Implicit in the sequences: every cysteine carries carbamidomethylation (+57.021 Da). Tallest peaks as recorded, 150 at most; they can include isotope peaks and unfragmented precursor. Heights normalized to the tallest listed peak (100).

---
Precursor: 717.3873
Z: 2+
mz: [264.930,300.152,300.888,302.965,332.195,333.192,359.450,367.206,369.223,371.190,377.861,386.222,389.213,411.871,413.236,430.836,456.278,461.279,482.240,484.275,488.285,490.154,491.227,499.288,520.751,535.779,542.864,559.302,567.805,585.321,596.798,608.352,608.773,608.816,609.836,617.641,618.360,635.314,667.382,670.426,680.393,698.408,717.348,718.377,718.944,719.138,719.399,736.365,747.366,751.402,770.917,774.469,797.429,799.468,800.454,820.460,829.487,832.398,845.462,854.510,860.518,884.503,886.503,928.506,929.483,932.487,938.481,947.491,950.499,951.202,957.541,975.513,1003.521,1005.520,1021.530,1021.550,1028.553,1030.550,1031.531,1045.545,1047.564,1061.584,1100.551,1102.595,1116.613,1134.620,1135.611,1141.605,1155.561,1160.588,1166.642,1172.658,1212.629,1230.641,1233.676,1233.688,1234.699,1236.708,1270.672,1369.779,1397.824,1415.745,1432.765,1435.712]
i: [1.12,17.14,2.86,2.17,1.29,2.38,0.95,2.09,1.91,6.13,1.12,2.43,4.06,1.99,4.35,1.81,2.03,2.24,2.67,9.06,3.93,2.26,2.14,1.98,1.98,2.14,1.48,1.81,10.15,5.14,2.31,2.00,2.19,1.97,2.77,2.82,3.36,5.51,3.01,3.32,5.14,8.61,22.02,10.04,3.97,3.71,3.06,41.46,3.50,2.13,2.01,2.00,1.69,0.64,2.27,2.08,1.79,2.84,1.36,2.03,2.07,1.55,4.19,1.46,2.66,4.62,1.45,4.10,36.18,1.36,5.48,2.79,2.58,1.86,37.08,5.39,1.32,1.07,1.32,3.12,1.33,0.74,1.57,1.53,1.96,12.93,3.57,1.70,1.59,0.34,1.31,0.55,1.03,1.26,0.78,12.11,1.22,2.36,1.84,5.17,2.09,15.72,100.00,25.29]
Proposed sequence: AEVLAK(+86.04)TM(+15.99)VGQGK - strong, 90%
Modifications: hydroxyisobutyrylation on K6 and oxidation on M8 | Elemental formula: C61H108N16O21S | Calculated monoisotopic mass: 1432.7596 Da | Matched intensity: 42% | Species: Mus musculus | Neutral mass: 1432.760 Da | Order not fixed by the main ion series: A1-E2, G12-K13
Annotation: 332.195 -> y3 +QGK | 389.213 -> y4 +G | 488.285 -> y5 +V | 635.314 -> y6 +M(+15.99) | 736.365 -> y7 +T | 950.499 -> y8 +K(+86.04) | 1021.530 -> y9 +A | 1134.620 -> y10 +L | 567.805 -> y10 2+ | 1233.688 -> y11 +V | 300.152 -> b3 +AEV | 413.236 -> b4 +L | 484.275 -> b5 +A | 698.408 -> b6 +K(+86.04) | 799.468 -> b7 +T | 1045.545 -> b9 +M(+15.99)V | 1102.595 -> b10 +G | 1230.641 -> b11 +Q | 886.503 -> y8-CH4SO | 932.487 -> y8-H2O | 957.541 -> y9-CH4SO | 1003.521 -> y9-H2O | 1116.613 -> y10-H2O | 559.302 -> y10-NH3 2+ | 608.352 -> y11-H2O 2+ | 680.393 -> b6-H2O | 1166.642 -> b11-CH4SO | 1212.629 -> b11-H2O | 456.278 -> a5 | 1234.699 -> y11 M+1

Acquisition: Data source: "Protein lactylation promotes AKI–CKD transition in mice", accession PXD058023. Sampled organism(s): Mus musculus. Experimental condition: material: kidney. Digestion was done with trypsin. Acquisition instrument: timsTOF Pro. Processing: isotope clusters collapsed and converted to charge 1; other peaks left as measured.